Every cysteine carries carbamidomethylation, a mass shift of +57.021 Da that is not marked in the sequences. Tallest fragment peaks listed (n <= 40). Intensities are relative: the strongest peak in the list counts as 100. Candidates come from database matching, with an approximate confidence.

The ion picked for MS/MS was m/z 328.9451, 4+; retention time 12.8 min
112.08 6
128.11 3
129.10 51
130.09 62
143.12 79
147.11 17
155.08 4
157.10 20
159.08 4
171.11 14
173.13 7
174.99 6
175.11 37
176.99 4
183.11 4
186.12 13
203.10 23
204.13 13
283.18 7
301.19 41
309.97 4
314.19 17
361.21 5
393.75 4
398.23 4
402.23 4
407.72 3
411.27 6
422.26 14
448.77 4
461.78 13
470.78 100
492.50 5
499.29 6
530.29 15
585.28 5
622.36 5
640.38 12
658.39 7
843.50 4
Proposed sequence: AVTTPGKKGATPGK
Chance of being right: 0.99
PTMs: none | Monoisotopic mass: 1311.7510 Da | Cleavages seen: 10 of 13 | Protein match: Nucleolin (NCL, P19338) | Residues: 103-116 | Organism: Homo sapiens | Residues whose order the peaks leave open: A1-V2, G9-A10
Interpreted peaks: 147.11 is y(1) +K, 204.13 is y(2) +G, 301.19 is y(3) +P, 402.23 is y(4) +T, 530.29 is y(6) +GA, 658.39 is y(7) +K, 393.75 is y(8) 2+ +K, 843.50 is y(9) +G, 422.26 is y(9) 2+, 470.78 is y(10) 2+ +P, 314.19 is y(10) 3+, 171.11 is b(2) +AV, 129.10 is y(1)-H2O, 130.09 is y(1)-NH3, 186.12 is y(2)-H2O, 283.18 is y(3)-H2O, 640.38 is y(7)-H2O, 461.78 is y(10)-H2O 2+, 143.12 is a(2), 155.08 is PG internal, 175.11 is TT-CO internal, 203.10 is TT internal, 411.27 is PGKK internal

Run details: The sample originates from Homo sapiens. Sample conditions: material: UPS1 protein standard spike-in; dose: 100 fmol UPS1; method: Q Exactive shotgun LC-MS/MS. The protein sample was treated with trypsin for digestion. Fragmentation technique: HCD.